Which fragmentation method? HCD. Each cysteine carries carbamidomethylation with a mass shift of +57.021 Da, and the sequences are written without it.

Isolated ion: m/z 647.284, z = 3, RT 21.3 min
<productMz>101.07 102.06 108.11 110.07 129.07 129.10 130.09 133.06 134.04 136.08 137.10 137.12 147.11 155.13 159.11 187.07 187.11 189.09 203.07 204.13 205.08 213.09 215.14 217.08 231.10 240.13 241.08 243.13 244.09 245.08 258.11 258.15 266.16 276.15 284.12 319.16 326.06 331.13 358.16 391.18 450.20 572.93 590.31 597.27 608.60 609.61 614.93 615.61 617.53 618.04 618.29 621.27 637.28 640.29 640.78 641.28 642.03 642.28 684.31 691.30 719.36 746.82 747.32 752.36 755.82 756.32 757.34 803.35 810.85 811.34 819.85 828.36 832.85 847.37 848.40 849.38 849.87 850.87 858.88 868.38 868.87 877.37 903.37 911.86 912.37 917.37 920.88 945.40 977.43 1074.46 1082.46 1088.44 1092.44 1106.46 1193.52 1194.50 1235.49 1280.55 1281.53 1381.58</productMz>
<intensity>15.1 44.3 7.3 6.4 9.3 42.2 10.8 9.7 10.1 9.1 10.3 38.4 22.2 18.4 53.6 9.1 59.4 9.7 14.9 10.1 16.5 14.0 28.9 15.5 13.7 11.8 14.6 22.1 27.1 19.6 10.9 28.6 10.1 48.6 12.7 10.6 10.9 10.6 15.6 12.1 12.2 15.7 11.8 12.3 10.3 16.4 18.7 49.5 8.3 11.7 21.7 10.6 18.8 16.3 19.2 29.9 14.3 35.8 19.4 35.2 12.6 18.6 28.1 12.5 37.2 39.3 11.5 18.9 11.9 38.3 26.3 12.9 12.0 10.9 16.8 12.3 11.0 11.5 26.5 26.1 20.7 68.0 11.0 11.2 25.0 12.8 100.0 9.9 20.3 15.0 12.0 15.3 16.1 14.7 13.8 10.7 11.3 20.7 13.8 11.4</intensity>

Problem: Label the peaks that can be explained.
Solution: 147.11 y1; 276.15 y2; 391.18 y3; 590.31 y5; 719.36 y6; 848.40 y7; 977.43 y8; 1193.52 y10; 597.27 y10++; 1280.55 y11; 640.78 y11++; 1381.58 y12; 691.30 y12++; 755.82 y13++; 819.85 y14++; 877.37 y15++; 920.88 y16++; 187.11 b2; 747.32 b7; 1092.44 b10; 832.85 b15++; 129.10 y1-H2O; 130.09 y1-NH3; 258.15 y2-H2O; 746.82 y13-H2O++; 810.85 y14-H2O++; 811.34 y14-NH3++; 868.87 y15-NH3++; 911.86 y16-H2O++; 912.37 y16-NH3++; 284.12 b3-H2O; 642.28 b6-H2O; 159.11 a2; 641.28 parent-H2O+++; 189.09 int. TS; 203.07 int. SD; 213.09 int. ET-H2O; 217.08 int. SE; 231.10 int. ET; 244.09 int. DQ; 245.08 int. DE; 258.11 int. QE; 331.13 int. SDQ; 101.07 Imm-Q; 102.06 Imm-E; 756.32 y13++ M+1

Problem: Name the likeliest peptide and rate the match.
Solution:
1. VSDQETSSEEEEAKDEK 0.99

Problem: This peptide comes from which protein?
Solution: Melanophilin (MLPH, Q9BV36), residues 396 to 412.

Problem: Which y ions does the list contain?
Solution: y1, y2, y3, y5, y6, y7, y8, y10, y11, y12, y13, y14, y15 and y16.

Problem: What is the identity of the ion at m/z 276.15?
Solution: The ion observed at m/z 276.15 is y2. It represents the last 2 residues (EK), charge 1+.